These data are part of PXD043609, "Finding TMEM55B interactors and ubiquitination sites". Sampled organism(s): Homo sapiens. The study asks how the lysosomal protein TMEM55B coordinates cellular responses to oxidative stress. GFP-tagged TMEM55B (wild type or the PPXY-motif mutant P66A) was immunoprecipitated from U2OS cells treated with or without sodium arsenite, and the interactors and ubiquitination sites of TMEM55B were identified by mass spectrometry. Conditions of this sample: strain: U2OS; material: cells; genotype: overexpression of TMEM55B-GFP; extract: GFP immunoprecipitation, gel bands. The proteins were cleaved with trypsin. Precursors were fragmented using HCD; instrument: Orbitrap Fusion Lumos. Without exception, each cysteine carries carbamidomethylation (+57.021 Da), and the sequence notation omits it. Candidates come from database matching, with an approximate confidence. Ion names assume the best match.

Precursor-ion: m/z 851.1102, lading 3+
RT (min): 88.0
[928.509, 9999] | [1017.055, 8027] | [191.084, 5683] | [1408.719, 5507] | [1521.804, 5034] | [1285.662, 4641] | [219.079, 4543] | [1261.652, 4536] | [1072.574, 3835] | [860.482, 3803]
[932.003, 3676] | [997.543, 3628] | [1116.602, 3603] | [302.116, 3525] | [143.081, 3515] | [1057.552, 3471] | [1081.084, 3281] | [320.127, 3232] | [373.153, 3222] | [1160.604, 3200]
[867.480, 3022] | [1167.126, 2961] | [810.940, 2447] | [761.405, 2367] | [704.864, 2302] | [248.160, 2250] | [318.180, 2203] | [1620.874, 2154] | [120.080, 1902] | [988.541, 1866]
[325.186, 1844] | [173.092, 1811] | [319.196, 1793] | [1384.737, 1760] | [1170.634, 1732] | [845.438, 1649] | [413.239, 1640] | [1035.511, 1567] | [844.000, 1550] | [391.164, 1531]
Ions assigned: 1017.055 [y19^2+], 191.084 [a2], 1408.719 [y13], 1521.804 [y14], 219.079 [b2], 1261.652 [y12], 1072.574 [y20-NH3^2+], 860.482 [y9], 932.003 [y17^2+], 997.543 [y10], 1116.602 [y21^2+], 302.116 [b3-H2O], 1081.084 [y20^2+], 320.127 [b3], 373.153 [b4-H2O], 1160.604 [y11], 867.480 [y16^2+], 1167.126 [y22^2+], 810.940 [y15^2+], 761.405 [y14^2+], 704.864 [y13^2+], 248.160 [y2], 1620.874 [y15], 120.080 [imm F], 988.541 [y18^2+], 173.092 [internal-TA], 319.196 [y3], 845.438 [precursor-NH3^3+], 413.239 [internal-GLEL], 391.164 [b4]
Assignment: SMTAQGLELVLFTYHGNSGLLATK [almost certain]
Monoisotopic mass: 2550.3152 Da; Explained intensity: 75%; Bonds covered: 16 of 23; Source protein: Teneurin-3 (TENM3, Q9P273); Protein's organism: Homo sapiens; Precursor neutral mass: 2550.309 Da; Residues whose order the peaks leave open: S1-M2, G16-L21, T23-K24